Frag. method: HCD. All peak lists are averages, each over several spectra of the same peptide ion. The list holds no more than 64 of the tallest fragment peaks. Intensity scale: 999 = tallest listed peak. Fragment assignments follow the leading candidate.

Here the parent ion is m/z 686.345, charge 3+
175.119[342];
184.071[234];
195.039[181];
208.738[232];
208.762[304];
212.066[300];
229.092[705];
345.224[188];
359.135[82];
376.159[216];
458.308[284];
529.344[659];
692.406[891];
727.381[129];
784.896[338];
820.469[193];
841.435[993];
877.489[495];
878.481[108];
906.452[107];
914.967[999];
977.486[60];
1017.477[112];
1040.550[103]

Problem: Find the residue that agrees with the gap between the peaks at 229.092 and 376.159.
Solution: A difference of 147.067 is observed; it matches phenylalanine (F), residue mass 147.068.

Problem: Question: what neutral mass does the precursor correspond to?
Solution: Using (m/z − 1.00728) × 3, the mass is 2056.013 Da.

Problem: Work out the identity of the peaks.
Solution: {"y1": 175.119, "y3": 345.224, "y4": 458.308, "y5": 529.344, "y6": 692.406, "y7": 820.469, "y8": 877.489, "y9": 1040.550, "y12^2+": 727.381, "y13^2+": 784.896, "y14^2+": 841.435, "y15^2+": 914.967, "b2": 229.092, "b3": 376.159, "b8": 1017.477, "y15-NH3^2+": 906.452, "b2-NH3": 212.066, "b3-NH3": 359.135, "y8 isotope": 878.481}

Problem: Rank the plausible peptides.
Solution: NNFLDREQYGQYALAVR
Assignment confidence: 0.99

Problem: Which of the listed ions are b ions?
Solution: b2, b3 and b8.